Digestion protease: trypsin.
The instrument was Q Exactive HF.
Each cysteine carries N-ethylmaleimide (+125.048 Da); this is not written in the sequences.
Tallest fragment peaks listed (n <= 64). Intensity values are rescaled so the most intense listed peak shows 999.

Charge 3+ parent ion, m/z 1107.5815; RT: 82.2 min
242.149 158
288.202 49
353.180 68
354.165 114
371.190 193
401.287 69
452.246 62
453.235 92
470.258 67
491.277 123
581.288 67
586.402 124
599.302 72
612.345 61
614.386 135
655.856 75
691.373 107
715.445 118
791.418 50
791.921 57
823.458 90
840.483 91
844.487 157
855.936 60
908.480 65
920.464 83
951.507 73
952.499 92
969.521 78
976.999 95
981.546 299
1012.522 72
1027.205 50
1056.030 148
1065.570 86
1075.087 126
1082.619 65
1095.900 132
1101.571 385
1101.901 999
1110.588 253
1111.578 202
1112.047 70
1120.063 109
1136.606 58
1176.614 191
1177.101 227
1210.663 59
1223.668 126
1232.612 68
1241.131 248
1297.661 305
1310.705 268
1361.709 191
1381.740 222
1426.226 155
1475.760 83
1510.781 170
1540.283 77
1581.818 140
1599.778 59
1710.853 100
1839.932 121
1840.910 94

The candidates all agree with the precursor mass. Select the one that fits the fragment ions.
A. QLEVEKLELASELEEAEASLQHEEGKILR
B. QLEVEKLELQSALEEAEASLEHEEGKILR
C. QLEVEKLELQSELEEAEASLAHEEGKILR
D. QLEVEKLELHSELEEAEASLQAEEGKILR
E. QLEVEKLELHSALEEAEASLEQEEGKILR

The answer is QLEVEKLELQSALEEAEASLEHEEGKILR, option B. Counting the matched b and y ions gives 22 for A, 39 for B, 25 for C, 20 for D and 22 for E.

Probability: 99%
Ions assigned: 242.15 (b2), 288.20 (y2), 353.18 (b3-H2O), 354.17 (b3-NH3), 371.19 (b3), 401.29 (y3), 452.25 (b4-H2O), 453.24 (b4-NH3), 470.26 (b4), 491.28 (y8²⁺), 581.29 (b5-H2O), 586.40 (y5), 599.30 (b5), 612.35 (y10²⁺), 655.86 (y11²⁺), 691.37 (y12²⁺), 715.45 (y6), 791.42 (y14²⁺), 791.92 (y14²⁺ iso1), 823.46 (b7-NH3), 840.48 (b7), 844.49 (y7), 855.94 (y15²⁺), 920.46 (y16²⁺), 951.51 (b8-H2O), 952.50 (b8-NH3), 969.52 (b8), 977.00 (y17²⁺), 981.55 (y8), 1012.52 (y18²⁺), 1056.03 (y19²⁺), 1065.57 (b9-NH3), 1082.62 (b9), 1101.57 (precursor-H2O³⁺), 1101.90 (precursor-NH3³⁺), 1110.59 (y9), 1120.06 (y20²⁺), 1176.61 (y21²⁺), 1210.66 (b10), 1223.67 (y10), 1232.61 (y22-NH3²⁺), 1241.13 (y22²⁺), 1297.66 (y23²⁺), 1310.71 (y11), 1361.71 (y24²⁺), 1381.74 (y12), 1426.23 (y25²⁺), 1475.76 (y26²⁺), 1510.78 (y13), 1540.28 (y27²⁺), 1581.82 (y14), 1710.85 (y15)